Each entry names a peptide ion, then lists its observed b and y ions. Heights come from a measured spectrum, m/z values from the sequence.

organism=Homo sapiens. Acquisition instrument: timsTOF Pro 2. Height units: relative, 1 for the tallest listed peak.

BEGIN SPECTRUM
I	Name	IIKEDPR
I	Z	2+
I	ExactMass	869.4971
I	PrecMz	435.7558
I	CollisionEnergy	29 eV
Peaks
	272.172 / 1.00 [y2]
	516.241 / 0.56 [y4]
	599.340 / 0.53 [b5]
	644.336 / 0.48 [y5]
	757.420 / 0.45 [y6]
END SPECTRUM

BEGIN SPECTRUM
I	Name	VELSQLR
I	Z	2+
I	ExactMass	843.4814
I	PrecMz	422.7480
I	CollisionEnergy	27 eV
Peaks
	229.118 / 0.14 [b2]
	288.203 / 0.11 [y2]
	342.202 / 0.11 [b3]
	416.262 / 0.13 [y3]
	503.294 / 0.29 [y4]
	616.378 / 1.00 [y5]
	745.420 / 0.64 [y6]
END SPECTRUM

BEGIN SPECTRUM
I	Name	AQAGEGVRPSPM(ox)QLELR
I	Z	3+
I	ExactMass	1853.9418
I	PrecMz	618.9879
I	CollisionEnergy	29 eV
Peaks
	271.140 / 0.75 [b3]
	613.294 / 0.37 [b7]
	699.880 / 0.55 [y12^2]
	792.912 / 1.00 [y14^2]
	828.430 / 0.75 [y15^2]
	953.480 / 0.45 [b10]
END SPECTRUM

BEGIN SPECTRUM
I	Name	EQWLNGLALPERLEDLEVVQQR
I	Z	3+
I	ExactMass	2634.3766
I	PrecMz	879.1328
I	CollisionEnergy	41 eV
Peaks
	258.108 / 0.65 [b2]
	431.236 / 1.00 [y3]
	444.188 / 0.74 [b3]
	530.305 / 0.39 [y4]
	557.272 / 0.58 [b4]
	671.315 / 0.63 [b5]
	692.881 / 0.59 [y11^2]
	758.416 / 0.61 [y6]
	805.928 / 0.86 [y13^2]
	862.471 / 0.74 [y14^2]
	871.500 / 0.29 [y7]
	897.989 / 0.40 [y15^2]
	954.531 / 0.32 [y16^2]
	983.042 / 0.61 [y17^2]
	1040.063 / 0.94 [y18^2]
	1096.605 / 0.64 [y19^2]
	1189.645 / 0.83 [y20^2]
	1228.653 / 0.35 [y10]
END SPECTRUM

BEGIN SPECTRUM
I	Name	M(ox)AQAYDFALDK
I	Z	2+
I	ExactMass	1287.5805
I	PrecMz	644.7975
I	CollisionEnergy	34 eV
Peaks
	219.080 / 0.82 [b2]
	375.224 / 0.66 [y3]
	446.261 / 0.63 [y4]
	708.356 / 0.83 [y6]
	871.420 / 0.85 [y7]
	914.371 / 1.00 [b8]
	942.457 / 0.51 [y8]
	1070.515 / 0.41 [y9]
	1141.552 / 0.77 [y10]
END SPECTRUM

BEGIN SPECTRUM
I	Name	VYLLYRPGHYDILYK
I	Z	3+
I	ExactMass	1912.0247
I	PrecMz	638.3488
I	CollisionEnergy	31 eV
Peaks
	263.139 / 0.25 [b2]
	310.176 / 0.20 [y2]
	376.223 / 0.22 [b3]
	423.260 / 0.11 [y3]
	489.307 / 0.13 [b4]
	536.344 / 0.17 [y4]
	550.306 / 0.32 [b9^2]
	631.338 / 0.09 [y10^2]
	631.838 / 0.13 [b10^2]
	651.371 / 0.09 [y5]
	652.370 / 0.21 [b5]
	689.351 / 0.15 [b11^2]
	712.870 / 0.27 [y11^2]
	745.893 / 0.18 [b12^2]
	769.412 / 0.50 [y12^2]
	808.472 / 0.06 [b6]
	814.435 / 0.06 [y6]
	825.954 / 1.00 [y13^2]
	907.485 / 0.49 [y14^2]
	1008.515 / 0.12 [y8]
	1099.605 / 0.05 [b9]
	1105.568 / 0.13 [y9]
END SPECTRUM

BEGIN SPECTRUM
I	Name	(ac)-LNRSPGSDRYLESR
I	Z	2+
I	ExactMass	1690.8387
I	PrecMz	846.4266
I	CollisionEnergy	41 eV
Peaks
	504.278 / 0.75 [y4]
	667.341 / 0.18 [y5]
	823.442 / 0.53 [y6]
	1025.501 / 0.53 [y8]
	1025.512 / 1.00 [b9]
	1188.576 / 0.15 [b10]
END SPECTRUM